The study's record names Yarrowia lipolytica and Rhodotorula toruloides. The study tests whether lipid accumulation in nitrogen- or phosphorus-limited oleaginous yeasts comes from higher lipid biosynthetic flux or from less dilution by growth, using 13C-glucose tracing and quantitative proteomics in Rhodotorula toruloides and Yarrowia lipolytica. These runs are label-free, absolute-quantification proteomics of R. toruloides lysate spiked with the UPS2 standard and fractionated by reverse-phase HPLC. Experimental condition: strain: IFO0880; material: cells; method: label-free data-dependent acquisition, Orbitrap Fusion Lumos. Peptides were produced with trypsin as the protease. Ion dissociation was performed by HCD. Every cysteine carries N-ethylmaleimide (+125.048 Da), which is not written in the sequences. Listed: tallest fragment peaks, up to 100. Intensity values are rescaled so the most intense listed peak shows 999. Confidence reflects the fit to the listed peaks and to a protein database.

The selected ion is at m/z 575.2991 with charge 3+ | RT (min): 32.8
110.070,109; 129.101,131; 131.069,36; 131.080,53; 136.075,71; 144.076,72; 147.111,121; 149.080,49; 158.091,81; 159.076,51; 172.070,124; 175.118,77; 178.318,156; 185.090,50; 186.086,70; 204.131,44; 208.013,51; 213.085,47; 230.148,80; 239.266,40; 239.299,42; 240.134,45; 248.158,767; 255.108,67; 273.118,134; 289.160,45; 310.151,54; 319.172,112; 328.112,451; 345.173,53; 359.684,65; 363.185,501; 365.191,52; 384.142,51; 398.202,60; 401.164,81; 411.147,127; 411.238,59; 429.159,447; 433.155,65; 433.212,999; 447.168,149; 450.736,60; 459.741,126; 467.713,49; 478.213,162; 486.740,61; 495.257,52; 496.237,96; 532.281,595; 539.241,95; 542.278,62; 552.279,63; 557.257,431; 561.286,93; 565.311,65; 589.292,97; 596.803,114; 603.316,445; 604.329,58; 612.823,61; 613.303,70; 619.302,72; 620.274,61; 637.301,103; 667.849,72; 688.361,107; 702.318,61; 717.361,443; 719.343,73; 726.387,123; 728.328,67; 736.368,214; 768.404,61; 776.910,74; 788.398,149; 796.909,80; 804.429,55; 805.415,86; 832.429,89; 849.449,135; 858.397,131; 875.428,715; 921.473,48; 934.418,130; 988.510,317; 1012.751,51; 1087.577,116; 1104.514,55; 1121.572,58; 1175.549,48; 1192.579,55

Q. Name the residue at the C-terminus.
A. Arginine, symbol R.

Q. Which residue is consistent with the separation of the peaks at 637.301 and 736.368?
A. The gap is 99.067, which matches valine (V), residue mass 99.068.

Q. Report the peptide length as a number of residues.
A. Residue count: 17.

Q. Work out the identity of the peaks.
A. Imm-H = 110.07 | int GT-CO = 131.08 | a2 = 144.08 | y1-NH3 = 158.09 | int GT = 159.08 | b2 = 172.07 | y1 = 175.12 | int AN = 186.09 | b3-H2O = 255.11 | b3 = 273.12 | b6-H2O 2+ = 310.15 | y3 = 319.17 | b7-H2O 2+ = 359.68 | int VQH = 365.19 | y4 = 433.21 | b9-H2O 2+ = 459.74 | b10-H2O 2+ = 495.26 | y5 = 532.28 | b11-H2O 2+ = 552.28 | b11 2+ = 561.29 | b12 2+ = 596.80 | y6 = 603.32 | y12 2+ = 612.82 | b6-NH3 = 620.27 | b6 = 637.30 | y13-H2O 2+ = 667.85 | y7 = 717.36 | b7-NH3 = 719.34 | y14 2+ = 726.39 | b7 = 736.37 | y15 2+ = 776.91 | y8 = 788.40 | y16-NH3 2+ = 796.91 | y16 2+ = 805.42 | b8-NH3 = 832.43 | b8 = 849.45 | y9-NH3 = 858.40 | y9 = 875.43 | y10 = 988.51 | y11 = 1087.58 | b11 = 1121.57

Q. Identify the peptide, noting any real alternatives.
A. NGTVQHVISANAVNGSR - confident